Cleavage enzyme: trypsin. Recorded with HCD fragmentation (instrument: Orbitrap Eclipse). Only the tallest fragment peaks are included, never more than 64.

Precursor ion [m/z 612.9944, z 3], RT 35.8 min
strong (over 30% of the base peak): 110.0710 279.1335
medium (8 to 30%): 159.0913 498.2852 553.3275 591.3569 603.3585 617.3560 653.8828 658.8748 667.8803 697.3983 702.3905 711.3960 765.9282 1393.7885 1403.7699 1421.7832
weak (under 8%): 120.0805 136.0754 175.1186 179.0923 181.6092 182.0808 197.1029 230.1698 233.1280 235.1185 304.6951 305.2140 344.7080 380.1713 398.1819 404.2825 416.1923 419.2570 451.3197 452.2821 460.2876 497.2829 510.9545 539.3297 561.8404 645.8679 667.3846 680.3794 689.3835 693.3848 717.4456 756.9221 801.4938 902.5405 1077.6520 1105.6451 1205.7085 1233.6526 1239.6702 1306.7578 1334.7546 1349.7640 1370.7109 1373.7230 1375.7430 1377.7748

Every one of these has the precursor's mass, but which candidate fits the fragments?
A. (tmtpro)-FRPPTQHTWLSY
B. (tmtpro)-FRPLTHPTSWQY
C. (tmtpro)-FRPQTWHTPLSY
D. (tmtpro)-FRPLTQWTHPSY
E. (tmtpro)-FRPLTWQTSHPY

E, (tmtpro)-FRPLTWQTSHPY. Match counts for b and y ions: 3 for A, 4 for B, 3 for C, 7 for D and 13 for E.

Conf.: very high
Peak identities: {"immonium H": 110.0710, "immonium F": 120.0805, "immonium Y": 136.0754, "immonium W": 159.0913, "y_1": 182.0808, "int HP": 235.1185, "y_2": 279.1335, "b_2++": 304.6951, "tag ion": 305.2140, "b_3-NH3++": 344.7080, "y_3-H2O": 398.1819, "y_3": 416.1923, "b_1": 452.2821, "b_5++": 460.2876, "b_6++": 553.3275, "b_2-NH3": 591.3569, "b_7++": 617.3560, "b_8-H2O++": 658.8748, "b_8++": 667.8803, "b_9-H2O++": 702.3905, "b_9++": 711.3960, "b_4-NH3": 801.4938, "b_5-NH3": 902.5405, "a_6": 1077.6520, "b_6": 1105.6451, "a_8": 1306.7578, "b_8": 1334.7546, "a_9": 1393.7885, "b_9-H2O": 1403.7699, "b_9": 1421.7832}